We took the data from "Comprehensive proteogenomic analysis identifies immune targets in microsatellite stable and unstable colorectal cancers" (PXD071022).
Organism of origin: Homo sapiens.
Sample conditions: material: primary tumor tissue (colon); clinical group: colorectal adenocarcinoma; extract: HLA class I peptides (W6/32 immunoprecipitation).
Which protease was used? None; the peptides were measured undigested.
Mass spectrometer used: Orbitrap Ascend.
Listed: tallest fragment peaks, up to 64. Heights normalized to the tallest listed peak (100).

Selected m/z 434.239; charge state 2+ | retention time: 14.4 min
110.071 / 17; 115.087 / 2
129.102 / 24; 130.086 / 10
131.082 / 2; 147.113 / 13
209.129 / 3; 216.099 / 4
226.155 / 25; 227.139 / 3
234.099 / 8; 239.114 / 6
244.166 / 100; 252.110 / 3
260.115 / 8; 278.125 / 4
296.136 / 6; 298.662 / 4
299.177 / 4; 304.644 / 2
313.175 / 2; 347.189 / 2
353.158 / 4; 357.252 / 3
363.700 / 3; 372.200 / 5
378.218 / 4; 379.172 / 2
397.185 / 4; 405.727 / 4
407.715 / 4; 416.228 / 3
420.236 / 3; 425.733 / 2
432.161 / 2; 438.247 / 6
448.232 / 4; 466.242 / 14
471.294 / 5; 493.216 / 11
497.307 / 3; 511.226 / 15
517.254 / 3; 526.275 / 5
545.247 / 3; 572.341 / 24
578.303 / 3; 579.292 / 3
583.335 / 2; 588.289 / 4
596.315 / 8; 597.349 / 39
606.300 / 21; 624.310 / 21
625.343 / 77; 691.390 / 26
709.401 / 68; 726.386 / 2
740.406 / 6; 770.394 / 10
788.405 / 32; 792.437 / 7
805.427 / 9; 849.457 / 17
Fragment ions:
y1: 147.113
y2: 244.166
y3: 357.252
y4: 471.294
y5: 572.341
y6: 709.401
y7(2+): 405.727
b3: 296.136
b4: 397.185
b5: 511.226
b6: 624.310
y1-18: 129.102
y1-17: 130.086
y2-18: 226.155
y2-17: 227.139
y6-18: 691.390
y7-18: 792.437
b3-18: 278.125
b4-18: 379.172
b5-18: 493.216
b6-18: 606.300
a2: 131.082
a6: 596.315
int. TN: 216.099
int. TH: 239.114
int. HTN: 353.158
int. HTNI: 466.242
H immonium: 110.071
Candidate: GTHTNIPK, probability 99%
Mods: none | Calculated mass: 866.4610 Da | Explained intensity: 61% | Bond coverage: 7 of 7 | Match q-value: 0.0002 | From protein: Dipeptidase 1 (DPEP1, P16444) | Position in protein: 63-70 | Protein's organism: Homo sapiens | Stretches of unproven order: none